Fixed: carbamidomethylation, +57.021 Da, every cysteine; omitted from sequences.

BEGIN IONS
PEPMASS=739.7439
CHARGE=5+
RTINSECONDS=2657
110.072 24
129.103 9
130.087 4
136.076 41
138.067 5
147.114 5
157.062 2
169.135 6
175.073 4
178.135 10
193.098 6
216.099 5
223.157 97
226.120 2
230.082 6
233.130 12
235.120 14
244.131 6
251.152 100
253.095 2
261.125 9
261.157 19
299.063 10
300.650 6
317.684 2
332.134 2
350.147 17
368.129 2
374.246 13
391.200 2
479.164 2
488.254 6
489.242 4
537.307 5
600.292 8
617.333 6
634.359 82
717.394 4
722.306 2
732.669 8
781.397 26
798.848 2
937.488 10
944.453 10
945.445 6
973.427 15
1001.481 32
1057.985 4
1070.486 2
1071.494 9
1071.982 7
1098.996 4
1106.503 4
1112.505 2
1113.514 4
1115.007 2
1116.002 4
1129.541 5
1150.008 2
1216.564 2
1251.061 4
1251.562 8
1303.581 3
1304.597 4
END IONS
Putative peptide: HIPHDPVALEEHFRDDDDGPVSSQGYM[Oxidation]PYLNK
Posterior probability: 0.90
Chemical formula: C162H236N44O54S
Calculated mass: 3693.6794 Da
Precursor error: +1.0 ppm
Matched intensity: 81%
From protein: Differentially expressed in FDCP 6 homolog (DEF6, Q9H4E7)
Residues: 43-74
Observed mass: 3693.683 Da
Assigned peaks: 110.072 -> H immonium; 129.103 -> y1-18; 130.087 -> y1-17; 136.076 -> Y immonium; 147.114 -> y1; 157.062 -> int SS-18; 175.073 -> int SS; 216.099 -> int SQ; 223.157 -> a2; 233.130 -> int PY-28; 235.120 -> int PH; 244.131 -> y2-17; 251.152 -> b2; 253.095 -> int HD; 261.125 -> int PY; 261.157 -> y2; 300.650 -> b5^2; 317.684 -> y5^2; 350.147 -> int PHD; 368.129 -> int GYM[Oxidation]; 374.246 -> y3; 391.200 -> y6^2; 488.254 -> int PYLN; 537.307 -> y4; 600.292 -> b5; 617.333 -> y5-17; 634.359 -> y5; 717.394 -> y6-64; 732.669 -> b19^3; 781.397 -> y6; 937.488 -> y8-64; 944.453 -> y7; 1001.481 -> y8; 1112.505 -> y9-17; 1129.541 -> y9; 1216.564 -> y10

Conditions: The sample comes from Homo sapiens. Fragmentation | HCD.